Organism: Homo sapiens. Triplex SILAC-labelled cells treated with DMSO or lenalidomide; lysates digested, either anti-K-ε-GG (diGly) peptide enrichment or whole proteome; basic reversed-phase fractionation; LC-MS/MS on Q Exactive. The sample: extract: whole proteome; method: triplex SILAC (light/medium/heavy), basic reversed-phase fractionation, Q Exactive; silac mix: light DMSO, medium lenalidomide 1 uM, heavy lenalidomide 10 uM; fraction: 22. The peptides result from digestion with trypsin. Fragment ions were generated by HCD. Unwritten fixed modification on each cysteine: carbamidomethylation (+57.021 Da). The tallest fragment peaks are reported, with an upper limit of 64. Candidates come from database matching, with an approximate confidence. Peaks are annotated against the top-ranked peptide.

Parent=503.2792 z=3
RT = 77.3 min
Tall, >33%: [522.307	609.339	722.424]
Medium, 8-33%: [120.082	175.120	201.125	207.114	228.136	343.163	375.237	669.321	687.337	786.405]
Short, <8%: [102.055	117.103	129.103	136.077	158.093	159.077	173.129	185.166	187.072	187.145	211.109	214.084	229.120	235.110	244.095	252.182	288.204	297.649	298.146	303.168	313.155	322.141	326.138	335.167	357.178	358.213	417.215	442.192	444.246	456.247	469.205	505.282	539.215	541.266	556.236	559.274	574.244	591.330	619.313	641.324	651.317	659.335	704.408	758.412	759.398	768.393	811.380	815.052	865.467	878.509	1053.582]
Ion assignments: 175.12 (y1+), 288.20 (y2+), 375.24 (y3+), 522.31 (y4+), 609.34 (y5+), 722.42 (y6+), 878.51 (y8+), 228.14 (b2+), 343.16 (b3+), 456.25 (b4+), 687.34 (b7+), 786.41 (b8+), 158.09 (y1-NH3+), 358.21 (y3-NH3+), 505.28 (y4-NH3+), 591.33 (y5-H2O+), 704.41 (y6-H2O+), 211.11 (b2-NH3+), 326.14 (b3-NH3+), 669.32 (b7-H2O+), 768.39 (b8-H2O+), 659.34 (a7+), 758.41 (a8+), 173.13 (int. LS-CO), 201.13 (int. LS), 207.11 (int. SF-CO), 229.12 (int. DL), 235.11 (int. SF), 244.10 (int. QD), 322.14 (int. SFS), 357.18 (int. QDL), 120.08 (Imm-F)
Potential peptides:
- VQDLSSGVLSFSLR | 99%
Formula: C66H110N18O22; Theoretical neutral mass: 1506.8042 Da; Precursor error: +7.7 ppm; Species: Homo sapiens; Order not fixed by the main ion series: V1-Q2